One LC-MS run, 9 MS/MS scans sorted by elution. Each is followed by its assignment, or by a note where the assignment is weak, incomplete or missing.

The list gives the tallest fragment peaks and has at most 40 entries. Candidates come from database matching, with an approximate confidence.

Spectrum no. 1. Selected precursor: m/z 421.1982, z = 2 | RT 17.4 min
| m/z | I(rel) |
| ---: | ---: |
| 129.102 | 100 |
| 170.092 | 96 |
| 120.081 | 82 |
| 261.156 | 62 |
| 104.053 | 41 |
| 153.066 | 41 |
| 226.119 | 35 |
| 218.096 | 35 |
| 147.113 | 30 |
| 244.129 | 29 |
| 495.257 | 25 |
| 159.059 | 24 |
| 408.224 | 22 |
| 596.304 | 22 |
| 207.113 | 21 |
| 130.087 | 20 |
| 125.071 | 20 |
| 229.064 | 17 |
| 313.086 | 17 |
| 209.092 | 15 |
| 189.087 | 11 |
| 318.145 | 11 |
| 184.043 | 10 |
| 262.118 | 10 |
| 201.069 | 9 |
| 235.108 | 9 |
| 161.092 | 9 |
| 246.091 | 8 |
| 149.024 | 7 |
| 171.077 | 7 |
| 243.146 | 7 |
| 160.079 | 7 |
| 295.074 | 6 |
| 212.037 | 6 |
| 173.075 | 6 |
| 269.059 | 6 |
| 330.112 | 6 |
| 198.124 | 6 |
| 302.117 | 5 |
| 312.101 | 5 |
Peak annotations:
m/z 147.113: y1
m/z 261.156: y2
m/z 408.224: y3
m/z 495.257: y4
m/z 596.304: y5
m/z 246.091: b2
m/z 129.102: y1-18
m/z 130.087: y1-17
m/z 243.146: y2-18
m/z 244.129: y2-17
m/z 229.064: b2-17
m/z 330.112: b3-17
m/z 218.096: a2
m/z 161.092: int(TS-28)
m/z 171.077: int(TS-18)
m/z 189.087: int(TS)
m/z 207.113: int(SF-28)
m/z 235.108: int(SF)
m/z 262.118: int(FN)
m/z 104.053: M immonium
m/z 120.081: F immonium
Proposed sequence: NMTSFNK 0.99
Modified residues: none
Molecular formula: C35H56N10O12S
Bonds covered: 5 of 6

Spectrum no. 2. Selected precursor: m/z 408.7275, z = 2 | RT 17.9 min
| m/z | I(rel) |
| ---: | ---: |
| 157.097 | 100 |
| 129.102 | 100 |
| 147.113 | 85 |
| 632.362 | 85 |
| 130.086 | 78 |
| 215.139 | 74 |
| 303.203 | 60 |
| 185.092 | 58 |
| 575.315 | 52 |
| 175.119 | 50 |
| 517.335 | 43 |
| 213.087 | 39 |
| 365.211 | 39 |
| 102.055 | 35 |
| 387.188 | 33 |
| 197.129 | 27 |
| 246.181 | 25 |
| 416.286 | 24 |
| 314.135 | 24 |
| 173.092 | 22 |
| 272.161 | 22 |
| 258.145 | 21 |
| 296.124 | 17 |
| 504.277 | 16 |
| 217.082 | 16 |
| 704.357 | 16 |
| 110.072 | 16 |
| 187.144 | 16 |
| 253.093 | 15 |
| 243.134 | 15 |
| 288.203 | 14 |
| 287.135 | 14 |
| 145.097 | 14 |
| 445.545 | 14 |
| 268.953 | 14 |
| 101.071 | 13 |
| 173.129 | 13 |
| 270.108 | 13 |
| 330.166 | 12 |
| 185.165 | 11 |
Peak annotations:
m/z 147.113: y1
m/z 246.181: y2
m/z 303.203: y3
m/z 416.286: y4
m/z 517.335: y5
m/z 632.362: y6
m/z 365.211: y7^2
m/z 185.092: b2
m/z 129.102: y1-18
m/z 130.086: y1-17
m/z 157.097: a2
m/z 187.144: int(TL-28)
m/z 197.129: int(TL-18)
m/z 213.087: int(PD)
m/z 215.139: int(TL)
m/z 217.082: int(DT)
m/z 272.161: int(TLG)
m/z 296.124: int(PDT-18)
m/z 314.135: int(PDT)
m/z 330.166: int(DTL)
m/z 387.188: int(DTLG)
Proposed sequence: SPDTLGVK 0.99
Modified residues: none
Molecular formula: C35H61N9O13
Bonds covered: 7 of 7

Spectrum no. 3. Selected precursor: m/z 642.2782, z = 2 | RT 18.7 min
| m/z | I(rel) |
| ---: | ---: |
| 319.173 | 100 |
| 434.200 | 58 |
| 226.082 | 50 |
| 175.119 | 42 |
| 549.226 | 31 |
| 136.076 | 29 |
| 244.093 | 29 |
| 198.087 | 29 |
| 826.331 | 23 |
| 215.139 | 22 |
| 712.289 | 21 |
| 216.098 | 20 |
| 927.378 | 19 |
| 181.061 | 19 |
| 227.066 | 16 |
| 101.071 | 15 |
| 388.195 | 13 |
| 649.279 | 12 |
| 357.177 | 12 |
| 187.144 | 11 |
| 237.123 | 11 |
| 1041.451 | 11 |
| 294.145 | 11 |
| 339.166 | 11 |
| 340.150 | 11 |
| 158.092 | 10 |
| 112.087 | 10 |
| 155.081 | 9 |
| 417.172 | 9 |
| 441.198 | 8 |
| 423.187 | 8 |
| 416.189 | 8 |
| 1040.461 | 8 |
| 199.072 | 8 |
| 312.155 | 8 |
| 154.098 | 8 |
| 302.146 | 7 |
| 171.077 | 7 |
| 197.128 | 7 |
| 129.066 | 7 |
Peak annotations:
m/z 175.119: y1
m/z 319.173: y3
m/z 434.200: y4
m/z 549.226: y5
m/z 712.289: y6
m/z 826.331: y7
m/z 927.378: y8
m/z 1040.461: y9
m/z 244.093: b2
m/z 357.177: b3
m/z 158.092: y1-17
m/z 302.146: y3-17
m/z 416.189: y4-18
m/z 417.172: y4-17
m/z 226.082: b2-18
m/z 227.066: b2-17
m/z 339.166: b3-18
m/z 340.150: b3-17
m/z 441.198: b4-17
m/z 101.071: a1
m/z 216.098: a2
m/z 187.144: int(LT-28)
m/z 197.128: int(LT-18)
m/z 215.139: int(LT)
m/z 112.087: R-17 immonium
m/z 136.076: Y immonium
Proposed sequence: QDLTNYDN(deam)GSR 0.99
Modified residues: deamidation on N8
Molecular formula: C51H78N16O23
Bonds covered: 8 of 10

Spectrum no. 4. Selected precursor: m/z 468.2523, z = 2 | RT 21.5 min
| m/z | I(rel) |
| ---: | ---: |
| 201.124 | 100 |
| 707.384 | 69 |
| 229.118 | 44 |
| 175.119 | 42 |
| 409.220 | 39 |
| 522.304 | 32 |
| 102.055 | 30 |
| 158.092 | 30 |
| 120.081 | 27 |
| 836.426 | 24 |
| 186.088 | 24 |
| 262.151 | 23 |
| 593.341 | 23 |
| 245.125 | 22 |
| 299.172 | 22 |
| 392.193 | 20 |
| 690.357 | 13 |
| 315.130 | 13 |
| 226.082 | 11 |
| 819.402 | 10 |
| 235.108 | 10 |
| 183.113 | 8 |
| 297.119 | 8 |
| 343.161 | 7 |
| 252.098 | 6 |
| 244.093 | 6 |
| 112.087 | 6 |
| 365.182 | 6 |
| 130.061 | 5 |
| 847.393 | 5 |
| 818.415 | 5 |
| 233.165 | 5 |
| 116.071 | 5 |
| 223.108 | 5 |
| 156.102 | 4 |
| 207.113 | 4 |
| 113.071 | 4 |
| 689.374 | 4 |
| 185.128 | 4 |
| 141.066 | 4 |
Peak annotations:
m/z 175.119: y1
m/z 262.151: y2
m/z 409.220: y3
m/z 522.304: y4
m/z 593.341: y5
m/z 707.384: y6
m/z 836.426: y7
m/z 229.118: b2
m/z 343.161: b3
m/z 158.092: y1-17
m/z 245.125: y2-17
m/z 392.193: y3-17
m/z 689.374: y6-18
m/z 690.357: y6-17
m/z 818.415: y7-18
m/z 819.402: y7-17
m/z 201.124: a2
m/z 185.128: int(AL)
m/z 186.088: int(NA)
m/z 207.113: int(FS-28)
m/z 226.082: int(EN-18)
m/z 235.108: int(FS)
m/z 244.093: int(EN)
m/z 297.119: int(ENA-18)
m/z 299.172: int(NAL)
m/z 315.130: int(ENA)
m/z 102.055: E immonium
m/z 112.087: R-17 immonium
m/z 120.081: F immonium
Proposed sequence: VENALFSR 0.99
Modified residues: none
Molecular formula: C41H66N12O13
Bonds covered: 7 of 7

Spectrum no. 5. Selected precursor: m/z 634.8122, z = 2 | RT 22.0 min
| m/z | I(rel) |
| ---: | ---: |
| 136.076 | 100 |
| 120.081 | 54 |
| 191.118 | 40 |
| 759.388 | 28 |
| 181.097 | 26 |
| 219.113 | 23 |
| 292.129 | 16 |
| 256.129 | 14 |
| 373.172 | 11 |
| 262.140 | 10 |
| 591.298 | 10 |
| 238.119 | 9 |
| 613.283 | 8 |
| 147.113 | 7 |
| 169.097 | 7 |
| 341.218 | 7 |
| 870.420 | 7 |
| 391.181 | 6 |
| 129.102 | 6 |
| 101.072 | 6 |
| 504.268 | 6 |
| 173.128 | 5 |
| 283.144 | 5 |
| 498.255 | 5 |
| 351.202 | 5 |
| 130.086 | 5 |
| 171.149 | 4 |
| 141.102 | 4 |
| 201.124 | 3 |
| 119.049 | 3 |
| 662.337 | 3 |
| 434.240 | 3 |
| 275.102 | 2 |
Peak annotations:
m/z 147.113: y1
m/z 262.140: y2
m/z 391.181: y3
m/z 504.268: y4
m/z 591.298: y5
m/z 662.337: y6
m/z 759.388: y7
m/z 219.113: b2
m/z 129.102: y1-18
m/z 130.086: y1-17
m/z 373.172: y3-18
m/z 870.420: y8-17
m/z 191.118: a2
m/z 141.102: int(PA-28)
m/z 169.097: int(PA)
m/z 173.128: int(SI-28)
m/z 201.124: int(SI)
m/z 238.119: int(PAS-18)
m/z 256.129: int(PAS)
m/z 292.129: int(YQ)
m/z 498.255: int(PASIE)
m/z 613.283: int(PASIED)
m/z 101.072: Q immonium
m/z 120.081: F immonium
m/z 136.076: Y immonium
Proposed sequence: AFYQPASIEDK 0.99
Modified residues: none
Molecular formula: C58H85N13O19
Bonds covered: 8 of 10

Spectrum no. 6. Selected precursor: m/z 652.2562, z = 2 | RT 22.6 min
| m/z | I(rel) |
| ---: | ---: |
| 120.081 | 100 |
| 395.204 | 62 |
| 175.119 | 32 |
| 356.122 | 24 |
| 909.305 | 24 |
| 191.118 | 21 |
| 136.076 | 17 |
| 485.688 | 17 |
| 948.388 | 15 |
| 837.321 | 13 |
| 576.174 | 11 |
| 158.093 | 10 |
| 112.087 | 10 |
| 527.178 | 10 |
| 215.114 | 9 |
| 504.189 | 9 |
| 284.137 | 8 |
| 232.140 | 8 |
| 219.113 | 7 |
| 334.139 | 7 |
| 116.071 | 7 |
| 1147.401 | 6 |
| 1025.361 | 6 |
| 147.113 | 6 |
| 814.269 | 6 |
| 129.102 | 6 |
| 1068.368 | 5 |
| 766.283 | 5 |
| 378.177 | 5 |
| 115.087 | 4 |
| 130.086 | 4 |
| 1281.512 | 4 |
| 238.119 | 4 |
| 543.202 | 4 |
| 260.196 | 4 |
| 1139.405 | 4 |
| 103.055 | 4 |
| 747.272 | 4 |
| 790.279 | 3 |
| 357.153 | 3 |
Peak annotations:
m/z 175.119: y1
m/z 232.140: y2
m/z 395.204: y3
m/z 948.388: y8
m/z 543.202: y9^2
m/z 219.113: b2
m/z 356.122: b3
m/z 909.305: b8
m/z 158.093: y1-17
m/z 215.114: y2-17
m/z 378.177: y3-17
m/z 1068.368: y9-17
m/z 1139.405: y10-17
m/z 191.118: a2
m/z 112.087: R-17 immonium
m/z 120.081: F immonium
m/z 136.076: Y immonium
Proposed sequence: FADYGSMDYGR with a sodium ion in place of a proton (+21.982 Da); the site is not settled 0.90

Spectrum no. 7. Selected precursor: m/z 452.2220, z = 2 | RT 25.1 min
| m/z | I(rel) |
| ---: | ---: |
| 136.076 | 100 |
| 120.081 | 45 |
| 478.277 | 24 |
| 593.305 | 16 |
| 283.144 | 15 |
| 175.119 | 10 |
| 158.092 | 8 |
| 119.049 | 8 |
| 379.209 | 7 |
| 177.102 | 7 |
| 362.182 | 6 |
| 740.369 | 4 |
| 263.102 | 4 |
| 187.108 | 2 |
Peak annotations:
m/z 175.119: y1
m/z 379.209: y3
m/z 478.277: y4
m/z 593.305: y5
m/z 740.369: y6
m/z 158.092: y1-17
m/z 362.182: y3-17
m/z 283.144: a2
m/z 263.102: int(FD)
m/z 120.081: F immonium
m/z 136.076: Y immonium
Proposed sequence: YFDVGFR 0.99
Modified residues: none
Molecular formula: C44H58N10O11
Bonds covered: 5 of 6

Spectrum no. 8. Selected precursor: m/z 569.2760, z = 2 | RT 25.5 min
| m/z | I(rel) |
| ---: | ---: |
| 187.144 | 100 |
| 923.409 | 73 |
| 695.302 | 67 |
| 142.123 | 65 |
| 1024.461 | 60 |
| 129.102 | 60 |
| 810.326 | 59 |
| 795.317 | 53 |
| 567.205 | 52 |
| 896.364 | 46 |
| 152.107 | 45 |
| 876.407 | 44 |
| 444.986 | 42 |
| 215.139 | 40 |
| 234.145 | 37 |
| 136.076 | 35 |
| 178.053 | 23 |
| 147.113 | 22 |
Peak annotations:
m/z 147.113: y1
m/z 234.145: y2
m/z 695.302: y5
m/z 810.326: y6
m/z 923.409: y7
m/z 1024.461: y8
m/z 215.139: b2
m/z 129.102: y1-18
m/z 187.144: a2
m/z 136.076: Y immonium
Proposed sequence: LTIDFYESK with a sodium ion in place of a proton (+21.982 Da); the site is not settled 0.90

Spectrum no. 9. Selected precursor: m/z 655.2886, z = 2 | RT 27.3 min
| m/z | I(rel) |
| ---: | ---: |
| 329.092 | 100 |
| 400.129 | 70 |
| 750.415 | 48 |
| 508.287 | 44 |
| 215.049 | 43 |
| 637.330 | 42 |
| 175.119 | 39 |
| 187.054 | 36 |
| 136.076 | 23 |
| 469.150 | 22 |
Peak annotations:
m/z 175.119: y1
m/z 508.287: y4
m/z 637.330: y5
m/z 750.415: y6
m/z 215.049: b2
m/z 329.092: b3
m/z 400.129: b4
m/z 187.054: a2
m/z 136.076: Y immonium
Proposed sequence: C(pyrocam)ANAC(cam)IEIGYR 0.75

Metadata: Cleaved with trypsin. Instrument | Q Exactive.